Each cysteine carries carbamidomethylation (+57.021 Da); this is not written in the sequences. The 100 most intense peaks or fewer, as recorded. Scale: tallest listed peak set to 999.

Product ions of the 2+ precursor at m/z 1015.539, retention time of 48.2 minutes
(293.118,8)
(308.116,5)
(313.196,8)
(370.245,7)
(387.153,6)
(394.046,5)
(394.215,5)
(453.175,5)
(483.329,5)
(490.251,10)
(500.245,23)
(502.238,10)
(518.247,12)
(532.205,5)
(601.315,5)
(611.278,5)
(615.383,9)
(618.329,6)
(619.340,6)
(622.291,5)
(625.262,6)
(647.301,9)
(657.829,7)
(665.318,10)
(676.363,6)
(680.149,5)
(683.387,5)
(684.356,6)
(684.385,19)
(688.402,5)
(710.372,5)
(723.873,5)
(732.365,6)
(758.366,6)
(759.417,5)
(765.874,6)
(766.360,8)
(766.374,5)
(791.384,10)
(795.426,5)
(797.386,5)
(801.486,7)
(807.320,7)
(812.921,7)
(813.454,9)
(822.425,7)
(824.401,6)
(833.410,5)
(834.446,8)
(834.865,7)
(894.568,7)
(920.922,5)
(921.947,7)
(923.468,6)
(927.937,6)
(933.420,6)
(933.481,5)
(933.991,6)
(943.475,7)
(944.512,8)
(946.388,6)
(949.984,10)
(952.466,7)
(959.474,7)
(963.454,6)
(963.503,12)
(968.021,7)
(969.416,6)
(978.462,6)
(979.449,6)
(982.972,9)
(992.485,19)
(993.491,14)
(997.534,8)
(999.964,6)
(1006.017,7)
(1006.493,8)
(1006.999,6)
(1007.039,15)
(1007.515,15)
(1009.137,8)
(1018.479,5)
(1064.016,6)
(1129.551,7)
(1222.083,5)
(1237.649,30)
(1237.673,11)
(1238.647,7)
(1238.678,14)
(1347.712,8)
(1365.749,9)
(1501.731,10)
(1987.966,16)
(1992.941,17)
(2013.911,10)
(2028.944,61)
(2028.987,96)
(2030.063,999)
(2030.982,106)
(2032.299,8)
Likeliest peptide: STESLFKPFTYNNLQLK (prob. 0.60)
Annotation: y3-18 370.245, b4-18 387.153, y4-18 483.329, a5 490.251, b5-18 500.245, b5 518.247, y5 615.383, y10(2+) 619.340, b6-18 647.301, b6 665.318, y11(2+) 683.387, y13(2+) 813.454, b16-18(2+) 933.481, b16-18(2+)+i 933.991, y16-17(2+) 963.503, p-17(2+) 1007.039, y10 1237.649, y10+i 1238.647, y11 1365.749, p 2030.063

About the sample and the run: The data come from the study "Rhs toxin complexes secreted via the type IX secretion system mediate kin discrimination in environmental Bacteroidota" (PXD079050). Derived from Chryseobacterium nematophagum. Sample conditions: material: culture supernatant (secreted proteins); genotype: wild type; time: overnight culture; extract: TCA precipitation. enzyme=trypsin. Instrument of acquisition: timsTOF HT.